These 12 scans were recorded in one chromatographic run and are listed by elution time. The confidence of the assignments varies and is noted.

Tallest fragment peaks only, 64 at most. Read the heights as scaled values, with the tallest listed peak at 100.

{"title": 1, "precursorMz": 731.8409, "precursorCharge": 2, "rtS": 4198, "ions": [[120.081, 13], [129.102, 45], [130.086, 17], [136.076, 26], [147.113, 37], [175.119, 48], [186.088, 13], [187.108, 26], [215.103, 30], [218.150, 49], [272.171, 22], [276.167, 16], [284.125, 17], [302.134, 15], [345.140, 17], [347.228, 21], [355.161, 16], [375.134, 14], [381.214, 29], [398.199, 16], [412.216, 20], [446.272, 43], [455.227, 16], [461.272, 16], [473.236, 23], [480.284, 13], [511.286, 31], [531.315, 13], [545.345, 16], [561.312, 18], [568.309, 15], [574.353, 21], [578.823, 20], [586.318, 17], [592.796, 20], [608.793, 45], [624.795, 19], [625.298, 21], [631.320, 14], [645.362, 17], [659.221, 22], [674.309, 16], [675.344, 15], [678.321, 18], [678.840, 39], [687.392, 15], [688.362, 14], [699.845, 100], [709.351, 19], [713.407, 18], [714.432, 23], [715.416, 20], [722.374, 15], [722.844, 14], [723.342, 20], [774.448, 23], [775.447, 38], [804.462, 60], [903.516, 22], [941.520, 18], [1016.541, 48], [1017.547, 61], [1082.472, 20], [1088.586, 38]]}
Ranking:
#1 DVC[Carbamidomethyl]M[Oxidation]HPVQVYAK 0.99
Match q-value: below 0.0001
Interpreted peaks: 129.102 y1-H2O; 130.086 y1-NH3; 136.076 imm. Y; 147.113 y1; 187.108 a2; 215.103 b2; 218.150 y2; 375.134 b3; 381.214 y3; 480.284 y4; 592.796 y10-CH4SO++; 624.795 y10++; 625.298 y10++ isotope; 659.221 b5; 699.845 precursor-CH4SO++; 722.844 precursor-H2O++; 723.342 precursor-H2O++ isotope; 804.462 y7; 941.520 y8; 1082.472 b9

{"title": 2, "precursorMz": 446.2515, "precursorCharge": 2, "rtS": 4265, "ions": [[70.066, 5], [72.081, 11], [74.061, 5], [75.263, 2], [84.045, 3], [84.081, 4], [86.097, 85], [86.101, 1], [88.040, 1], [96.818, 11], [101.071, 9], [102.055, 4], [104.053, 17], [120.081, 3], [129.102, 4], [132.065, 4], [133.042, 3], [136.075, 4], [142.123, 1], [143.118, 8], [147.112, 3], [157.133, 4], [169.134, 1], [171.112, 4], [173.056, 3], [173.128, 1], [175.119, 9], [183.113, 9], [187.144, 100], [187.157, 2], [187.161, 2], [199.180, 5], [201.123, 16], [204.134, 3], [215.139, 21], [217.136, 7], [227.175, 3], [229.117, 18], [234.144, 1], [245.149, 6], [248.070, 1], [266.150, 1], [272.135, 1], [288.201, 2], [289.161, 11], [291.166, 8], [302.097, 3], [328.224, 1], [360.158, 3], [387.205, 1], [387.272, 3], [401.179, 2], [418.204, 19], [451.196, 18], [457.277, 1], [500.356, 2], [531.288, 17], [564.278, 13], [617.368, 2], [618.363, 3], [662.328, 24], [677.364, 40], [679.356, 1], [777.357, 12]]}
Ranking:
#1 TILIC[Carbamidomethyl]SGK 0.99
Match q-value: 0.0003
Interpreted peaks: 74.061 a1; 84.081 imm. K-NH3; 86.097 imm. L/I; 129.102 y1-H2O; 133.042 imm. C(cam); 147.112 y1; 187.144 a2; 199.180 internal IL-CO; 204.134 y2; 215.139 b2; 227.175 internal IL; 248.070 internal C[Carbamidomethyl]S; 291.166 y3; 328.224 b3; 387.205 internal LIC[Carbamidomethyl]; 451.196 y4; 564.278 y5; 677.364 y6
Likely also present: LDMIENR/2 at m/z 445.72, with 175.119 y1; 229.117 b2; 289.161 y2; 360.158 b3; 418.204 y3; 531.288 y4; 662.328 y5; 777.357 y6

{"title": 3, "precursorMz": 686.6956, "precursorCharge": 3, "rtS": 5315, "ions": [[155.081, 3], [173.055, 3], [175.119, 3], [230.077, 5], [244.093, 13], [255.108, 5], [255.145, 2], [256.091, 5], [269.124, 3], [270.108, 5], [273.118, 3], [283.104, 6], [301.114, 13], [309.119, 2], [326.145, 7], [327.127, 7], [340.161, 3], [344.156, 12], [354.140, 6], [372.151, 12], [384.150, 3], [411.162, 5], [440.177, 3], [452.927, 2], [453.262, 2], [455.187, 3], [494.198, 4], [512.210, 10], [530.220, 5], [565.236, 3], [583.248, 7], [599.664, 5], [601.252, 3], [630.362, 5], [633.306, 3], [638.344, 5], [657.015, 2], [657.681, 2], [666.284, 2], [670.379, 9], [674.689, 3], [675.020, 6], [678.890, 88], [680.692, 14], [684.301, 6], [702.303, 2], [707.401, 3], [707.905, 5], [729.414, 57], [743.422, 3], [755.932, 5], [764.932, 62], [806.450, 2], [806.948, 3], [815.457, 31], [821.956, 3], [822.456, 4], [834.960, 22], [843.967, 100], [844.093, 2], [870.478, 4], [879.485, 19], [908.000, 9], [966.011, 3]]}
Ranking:
#1 AGDGAGTATPPVARPTPPTAPR 0.90
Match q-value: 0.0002
Interpreted peaks: 173.055 internal GD; 175.119 y1; 230.077 internal GDG; 244.093 b3; 255.145 y2-NH3; 273.118 a4; 283.104 b4-H2O; 301.114 b4; 344.156 a5; 354.140 b5-H2O; 372.151 b5; 411.162 b6-H2O; 512.210 b7-H2O; 530.220 b7; 583.248 b8-H2O; 601.252 b8; 630.362 y12++; 670.379 y13-NH3++; 678.890 y13++; 680.692 precursor-H2O+++; 702.303 b9; 729.414 y14++; 755.932 y15-H2O++; 764.932 y15++; 806.450 y16-H2O++; 806.948 y16-NH3++; 815.457 y16++; 834.960 y17-H2O++; 843.967 y17++; 870.478 y18-H2O++; 879.485 y18++; 908.000 y19++

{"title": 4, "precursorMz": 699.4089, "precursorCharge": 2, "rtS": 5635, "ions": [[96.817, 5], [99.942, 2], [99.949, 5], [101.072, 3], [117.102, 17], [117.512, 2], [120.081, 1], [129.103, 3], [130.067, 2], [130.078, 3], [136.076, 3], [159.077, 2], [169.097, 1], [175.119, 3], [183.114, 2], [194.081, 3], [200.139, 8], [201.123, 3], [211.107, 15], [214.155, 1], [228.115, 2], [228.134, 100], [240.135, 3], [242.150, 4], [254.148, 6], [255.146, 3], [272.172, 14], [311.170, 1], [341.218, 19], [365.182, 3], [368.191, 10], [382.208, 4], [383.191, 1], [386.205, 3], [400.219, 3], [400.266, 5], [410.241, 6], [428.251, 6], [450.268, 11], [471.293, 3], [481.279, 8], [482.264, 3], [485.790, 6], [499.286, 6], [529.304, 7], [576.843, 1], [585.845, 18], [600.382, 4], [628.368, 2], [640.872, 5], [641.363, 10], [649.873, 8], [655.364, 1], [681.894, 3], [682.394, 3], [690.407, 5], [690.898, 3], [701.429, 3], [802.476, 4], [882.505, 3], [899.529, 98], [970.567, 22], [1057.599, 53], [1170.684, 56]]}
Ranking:
#1 VQLSAPTTSLKPR 0.99
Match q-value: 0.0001
Interpreted peaks: 101.072 imm. Q; 159.077 internal SA; 169.097 internal AP; 175.119 y1; 183.114 internal LS-H2O; 200.139 a2; 201.123 internal LS; 211.107 b2-NH3; 214.155 internal QL-CO; 228.134 b2; 242.150 internal QL; 255.146 y2-NH3; 272.172 y2; 341.218 b3; 400.219 internal QLSA; 400.266 y3; 410.241 b4-H2O; 428.251 b4; 450.268 y8++; 471.293 a5; 481.279 b5-H2O; 482.264 b5-NH3; 485.790 y9++; 499.286 b5; 529.304 y10++; 576.843 y11-H2O++; 585.845 y11++; 600.382 y5; 628.368 internal PTTSLK; 640.872 y12-H2O++; 641.363 y12-NH3++; 649.873 y12++; 690.407 precursor-H2O++; 690.898 precursor-NH3++; 701.429 y6; 802.476 y7; 882.505 y8-NH3; 899.529 y8; 970.567 y9; 1057.599 y10; 1170.684 y11

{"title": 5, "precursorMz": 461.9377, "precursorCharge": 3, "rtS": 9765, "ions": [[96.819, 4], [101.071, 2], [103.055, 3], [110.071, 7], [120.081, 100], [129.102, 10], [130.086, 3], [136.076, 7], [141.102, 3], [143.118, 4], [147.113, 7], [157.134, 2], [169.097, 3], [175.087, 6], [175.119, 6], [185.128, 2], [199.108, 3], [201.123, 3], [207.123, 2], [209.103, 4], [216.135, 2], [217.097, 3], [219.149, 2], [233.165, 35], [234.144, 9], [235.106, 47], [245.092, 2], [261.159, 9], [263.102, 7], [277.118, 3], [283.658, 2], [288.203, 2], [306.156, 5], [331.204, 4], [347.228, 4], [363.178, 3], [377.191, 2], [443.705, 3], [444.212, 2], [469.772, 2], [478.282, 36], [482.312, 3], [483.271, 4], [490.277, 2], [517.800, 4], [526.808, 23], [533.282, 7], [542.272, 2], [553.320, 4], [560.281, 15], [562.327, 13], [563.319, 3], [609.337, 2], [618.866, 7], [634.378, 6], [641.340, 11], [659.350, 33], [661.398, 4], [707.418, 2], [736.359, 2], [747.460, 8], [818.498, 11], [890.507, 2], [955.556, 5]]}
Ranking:
#1 FLAPHALSSILSK 0.99
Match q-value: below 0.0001
Interpreted peaks: 110.071 imm. H; 120.081 imm. F; 129.102 y1-H2O; 130.086 y1-NH3; 141.102 internal AP-CO; 147.113 y1; 157.134 internal LA-CO; 169.097 internal AP; 185.128 internal LA; 201.123 internal LS; 209.103 internal HA; 216.135 y2-H2O; 233.165 a2; 234.144 y2; 261.159 b2; 283.658 b5++; 306.156 internal APH; 347.228 y3; 377.191 internal APHA; 469.772 y9-NH3++; 478.282 y9++; 517.800 y10-H2O++; 526.808 y10++; 553.320 y11-H2O++; 562.327 y11++; 618.866 y12++; 634.378 y6; 747.460 y7; 818.498 y8; 955.556 y9

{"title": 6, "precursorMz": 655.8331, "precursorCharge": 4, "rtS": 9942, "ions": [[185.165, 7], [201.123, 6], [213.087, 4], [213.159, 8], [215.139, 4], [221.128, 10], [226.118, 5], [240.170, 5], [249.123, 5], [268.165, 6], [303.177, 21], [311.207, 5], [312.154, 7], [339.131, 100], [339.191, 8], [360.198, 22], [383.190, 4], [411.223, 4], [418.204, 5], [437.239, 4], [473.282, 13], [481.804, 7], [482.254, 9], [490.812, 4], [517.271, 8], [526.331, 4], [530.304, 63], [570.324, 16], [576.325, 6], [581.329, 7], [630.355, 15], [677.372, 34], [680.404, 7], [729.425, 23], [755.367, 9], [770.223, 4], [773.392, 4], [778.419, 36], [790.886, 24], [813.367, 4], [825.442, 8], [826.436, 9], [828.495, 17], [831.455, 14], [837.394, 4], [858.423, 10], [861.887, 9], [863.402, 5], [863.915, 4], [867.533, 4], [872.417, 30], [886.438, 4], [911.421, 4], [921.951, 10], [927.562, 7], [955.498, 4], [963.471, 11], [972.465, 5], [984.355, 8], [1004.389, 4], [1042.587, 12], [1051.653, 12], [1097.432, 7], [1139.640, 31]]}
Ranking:
#1 APGITSGNDSAPLRGDAYVTFGLGQR 0.90
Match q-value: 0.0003
Interpreted peaks: 201.123 internal VT; 215.139 internal IT; 221.128 internal TF-CO; 226.118 b3; 249.123 internal TF; 268.165 internal PGI; 303.177 y2; 339.191 y6++; 360.198 y3; 473.282 y4; 530.304 y5; 677.372 y6; 755.367 b16++; 778.419 y7; 790.886 b17++; 813.367 b9; 825.442 y15++; 872.417 b18++; 921.951 b19++; 963.471 b20-H2O++

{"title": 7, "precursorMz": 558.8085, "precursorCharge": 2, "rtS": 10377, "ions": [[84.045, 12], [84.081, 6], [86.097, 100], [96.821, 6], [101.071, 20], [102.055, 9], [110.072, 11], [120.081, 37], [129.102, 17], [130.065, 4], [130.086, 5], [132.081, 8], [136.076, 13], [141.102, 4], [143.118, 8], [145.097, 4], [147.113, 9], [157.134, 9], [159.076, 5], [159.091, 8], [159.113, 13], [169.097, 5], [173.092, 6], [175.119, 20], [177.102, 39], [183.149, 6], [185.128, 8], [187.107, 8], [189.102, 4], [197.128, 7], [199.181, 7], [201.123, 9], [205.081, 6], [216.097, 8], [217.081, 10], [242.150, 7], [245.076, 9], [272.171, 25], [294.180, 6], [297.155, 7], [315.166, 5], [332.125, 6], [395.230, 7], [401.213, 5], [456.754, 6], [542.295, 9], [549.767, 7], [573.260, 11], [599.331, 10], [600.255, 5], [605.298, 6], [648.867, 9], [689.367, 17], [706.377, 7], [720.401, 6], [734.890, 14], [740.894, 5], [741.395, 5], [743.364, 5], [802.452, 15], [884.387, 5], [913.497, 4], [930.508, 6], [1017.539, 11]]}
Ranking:
#1 VSQIFFTFK 0.99
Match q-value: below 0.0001
Interpreted peaks: 84.045 imm. Q-NH3; 84.081 imm. K-NH3; 86.097 imm. L/I; 101.071 imm. Q; 120.081 imm. F; 129.102 y1-H2O; 130.086 y1-NH3; 147.113 y1; 159.113 a2; 169.097 b2-H2O; 187.107 b2; 294.180 y2; 297.155 b3-H2O; 315.166 b3; 395.230 y3; 456.754 y7-H2O++; 542.295 y4; 689.367 y5; 802.452 y6; 930.508 y7; 1017.539 y8

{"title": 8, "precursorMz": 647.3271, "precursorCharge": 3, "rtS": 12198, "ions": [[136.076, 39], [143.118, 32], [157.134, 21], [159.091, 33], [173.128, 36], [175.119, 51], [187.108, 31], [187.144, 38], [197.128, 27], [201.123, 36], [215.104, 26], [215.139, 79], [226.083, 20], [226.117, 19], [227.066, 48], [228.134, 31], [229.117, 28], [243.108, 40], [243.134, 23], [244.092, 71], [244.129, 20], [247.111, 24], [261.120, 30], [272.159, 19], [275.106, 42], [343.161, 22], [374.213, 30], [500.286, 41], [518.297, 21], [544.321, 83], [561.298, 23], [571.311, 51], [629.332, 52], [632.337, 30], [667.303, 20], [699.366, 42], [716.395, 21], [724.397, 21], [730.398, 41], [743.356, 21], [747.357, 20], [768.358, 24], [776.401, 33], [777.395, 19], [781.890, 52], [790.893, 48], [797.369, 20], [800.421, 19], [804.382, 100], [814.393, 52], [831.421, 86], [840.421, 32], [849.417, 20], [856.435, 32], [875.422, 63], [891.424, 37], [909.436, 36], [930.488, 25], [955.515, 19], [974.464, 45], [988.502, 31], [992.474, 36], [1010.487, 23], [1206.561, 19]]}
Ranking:
#1 EIKFEFDTVDKLDVQN 0.99
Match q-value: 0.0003
Interpreted peaks: 173.128 internal TV-CO; 187.108 internal VD-CO; 201.123 internal TV; 215.104 internal VD; 215.139 a2; 228.134 internal VQ; 229.117 internal LD; 243.108 y2-H2O; 243.134 b2; 244.092 y2-NH3; 244.129 internal DK; 261.120 y2; 343.161 y3-NH3; 500.286 b4-H2O; 518.297 b4; 629.332 b5-H2O; 699.366 y6-NH3; 716.395 y6; 776.401 b6-H2O; 781.890 b13-H2O++; 790.893 b13++; 814.393 y7-NH3; 831.421 y7; 840.421 b14++; 849.417 y14++; 891.424 b7-H2O; 909.436 b7; 930.488 y8; 992.474 b8-H2O; 1010.487 b8; 1206.561 b10-H2O

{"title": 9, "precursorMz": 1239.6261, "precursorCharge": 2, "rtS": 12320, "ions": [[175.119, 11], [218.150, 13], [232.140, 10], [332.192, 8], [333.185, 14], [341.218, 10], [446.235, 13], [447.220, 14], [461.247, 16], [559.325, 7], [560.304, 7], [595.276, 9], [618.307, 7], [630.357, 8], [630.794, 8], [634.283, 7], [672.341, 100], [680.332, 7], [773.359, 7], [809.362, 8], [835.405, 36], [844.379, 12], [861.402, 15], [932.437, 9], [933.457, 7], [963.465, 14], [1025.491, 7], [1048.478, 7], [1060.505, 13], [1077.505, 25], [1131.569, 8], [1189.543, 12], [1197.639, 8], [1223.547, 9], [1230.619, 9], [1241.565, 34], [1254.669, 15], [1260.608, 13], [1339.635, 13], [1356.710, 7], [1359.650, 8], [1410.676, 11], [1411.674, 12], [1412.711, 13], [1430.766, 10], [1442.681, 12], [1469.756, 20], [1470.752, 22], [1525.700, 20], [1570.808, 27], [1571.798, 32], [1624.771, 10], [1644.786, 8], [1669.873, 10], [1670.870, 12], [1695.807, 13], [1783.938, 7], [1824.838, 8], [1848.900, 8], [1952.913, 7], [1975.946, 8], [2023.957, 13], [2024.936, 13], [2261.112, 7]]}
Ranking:
#1 RSFALTALAEAEGISVEDDAVDAK 0.60
Interpreted peaks: 218.150 y2; 618.307 y6; 844.379 y8-H2O; 1048.478 y10; 1230.619 precursor-H2O++; 1430.766 b14; 1975.946 b19; 2261.112 b22

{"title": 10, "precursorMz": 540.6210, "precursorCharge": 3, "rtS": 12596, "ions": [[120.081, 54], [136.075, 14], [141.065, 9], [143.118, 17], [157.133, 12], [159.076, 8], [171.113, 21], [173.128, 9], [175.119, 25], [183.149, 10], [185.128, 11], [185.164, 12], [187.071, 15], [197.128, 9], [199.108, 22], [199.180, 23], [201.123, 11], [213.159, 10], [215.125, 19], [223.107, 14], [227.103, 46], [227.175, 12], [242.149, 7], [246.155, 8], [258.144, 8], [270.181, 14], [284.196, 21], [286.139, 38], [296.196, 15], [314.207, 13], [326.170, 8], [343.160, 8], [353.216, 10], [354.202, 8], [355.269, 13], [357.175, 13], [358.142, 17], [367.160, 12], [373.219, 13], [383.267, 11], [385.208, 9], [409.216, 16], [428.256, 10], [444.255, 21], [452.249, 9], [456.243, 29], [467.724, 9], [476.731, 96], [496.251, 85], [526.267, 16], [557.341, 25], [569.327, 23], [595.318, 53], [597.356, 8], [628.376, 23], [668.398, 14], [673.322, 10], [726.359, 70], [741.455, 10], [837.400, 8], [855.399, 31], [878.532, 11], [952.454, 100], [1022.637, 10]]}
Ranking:
#1 ADVLGIVPEMVSYAR 0.99
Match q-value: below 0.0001
Interpreted peaks: 136.075 imm. Y; 143.118 internal LG-CO; 159.076 a2; 171.113 internal LG; 175.119 y1; 185.164 internal VL-CO; 187.071 b2; 197.128 internal VP; 199.108 internal PE-CO; 213.159 internal VL; 227.103 internal PE; 246.155 y2; 258.144 a3; 270.181 internal VLG; 284.196 internal LGI; 286.139 b3; 326.170 internal VPE; 358.142 internal PEM; 383.267 internal VLGI; 385.208 internal DVLG; 409.216 y3; 456.243 b5; 467.724 y8-H2O++; 476.731 y8++; 496.251 y4; 526.267 y9++; 569.327 b6; 595.318 y5; 668.398 b7; 726.359 y6; 837.400 y7-H2O; 855.399 y7; 952.454 y8

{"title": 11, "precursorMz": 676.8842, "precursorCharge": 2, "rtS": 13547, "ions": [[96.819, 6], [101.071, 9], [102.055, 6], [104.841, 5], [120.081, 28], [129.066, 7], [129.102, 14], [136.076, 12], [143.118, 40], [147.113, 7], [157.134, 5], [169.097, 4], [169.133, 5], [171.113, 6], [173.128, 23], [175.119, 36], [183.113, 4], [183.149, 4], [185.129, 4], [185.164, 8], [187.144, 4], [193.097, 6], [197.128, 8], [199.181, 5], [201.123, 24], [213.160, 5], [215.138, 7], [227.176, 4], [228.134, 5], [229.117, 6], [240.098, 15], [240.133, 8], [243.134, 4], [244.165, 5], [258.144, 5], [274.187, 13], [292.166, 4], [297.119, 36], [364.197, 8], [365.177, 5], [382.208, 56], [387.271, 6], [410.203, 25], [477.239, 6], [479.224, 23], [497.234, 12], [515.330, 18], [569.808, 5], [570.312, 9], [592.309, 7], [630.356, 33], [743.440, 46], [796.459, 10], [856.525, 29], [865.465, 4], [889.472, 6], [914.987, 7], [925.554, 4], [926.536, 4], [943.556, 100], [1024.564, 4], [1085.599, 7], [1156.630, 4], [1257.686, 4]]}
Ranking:
#1 [Gln->pyro-Glu]-QQGISLLDQLVR 0.90
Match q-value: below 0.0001
Interpreted peaks: 101.071 imm. Q; 143.118 internal GI-CO; 171.113 internal GI; 173.128 internal IS-CO; 175.119 y1; 183.113 internal IS-H2O; 185.164 internal LV-CO; 199.181 internal LL-CO; 201.123 internal IS; 213.160 internal LV; 227.176 internal LL; 229.117 internal LD; 240.098 b2; 240.133 internal GIS-H2O; 258.144 internal GIS; 274.187 y2; 297.119 b3; 382.208 a4; 387.271 y3; 410.203 b4; 479.224 b5-H2O; 497.234 b5; 515.330 y4; 592.309 b6-H2O; 630.356 y5; 743.440 y6; 856.525 y7; 925.554 y8-H2O; 926.536 y8-NH3; 943.556 y8

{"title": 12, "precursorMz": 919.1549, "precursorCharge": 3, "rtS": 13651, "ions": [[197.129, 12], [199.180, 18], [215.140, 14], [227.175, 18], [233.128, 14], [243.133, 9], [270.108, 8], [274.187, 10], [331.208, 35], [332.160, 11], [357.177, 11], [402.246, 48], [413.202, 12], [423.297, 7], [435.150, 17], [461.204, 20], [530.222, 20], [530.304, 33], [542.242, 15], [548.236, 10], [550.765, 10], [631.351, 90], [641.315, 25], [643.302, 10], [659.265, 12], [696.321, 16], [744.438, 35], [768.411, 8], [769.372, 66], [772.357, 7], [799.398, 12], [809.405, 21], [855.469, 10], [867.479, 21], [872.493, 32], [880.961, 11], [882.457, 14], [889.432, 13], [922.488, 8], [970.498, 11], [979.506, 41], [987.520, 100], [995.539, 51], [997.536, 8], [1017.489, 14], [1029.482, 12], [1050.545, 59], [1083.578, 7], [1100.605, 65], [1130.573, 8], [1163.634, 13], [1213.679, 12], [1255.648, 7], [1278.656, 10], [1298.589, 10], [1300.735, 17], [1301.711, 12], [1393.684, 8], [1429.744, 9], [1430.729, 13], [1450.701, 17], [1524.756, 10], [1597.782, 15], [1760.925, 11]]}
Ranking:
#1 LLPVTDEVQPYAESLLDQLTQAGVR 0.99
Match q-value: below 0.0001
Interpreted peaks: 197.129 internal PV; 199.180 a2; 215.140 internal LT; 227.175 b2; 274.187 y2; 331.208 y3; 332.160 internal PYA; 357.177 internal EVQ; 402.246 y4; 413.202 internal PVTD; 423.297 b4; 461.204 internal PYAE; 530.304 y5; 542.242 internal PVTDE; 548.236 internal PYAES; 631.351 y6; 641.315 internal PVTDEV; 744.438 y7; 768.411 b7; 855.469 y8-NH3; 867.479 b8; 872.493 y8; 880.961 y16++; 970.498 y9-NH3; 987.520 y9; 995.539 b9; 1083.578 y10-NH3; 1100.605 y10; 1213.679 y11; 1255.648 b11; 1524.756 b14-H2O; 1760.925 y16

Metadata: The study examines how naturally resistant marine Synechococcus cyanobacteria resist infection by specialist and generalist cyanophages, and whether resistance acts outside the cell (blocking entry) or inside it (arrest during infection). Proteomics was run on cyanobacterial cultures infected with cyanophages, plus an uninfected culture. Experimental condition: organism: Synechococcus; treatment: cyanophage infection. Peptides were generated by digestion with trypsin. Run on Q Exactive, fragmented with HCD.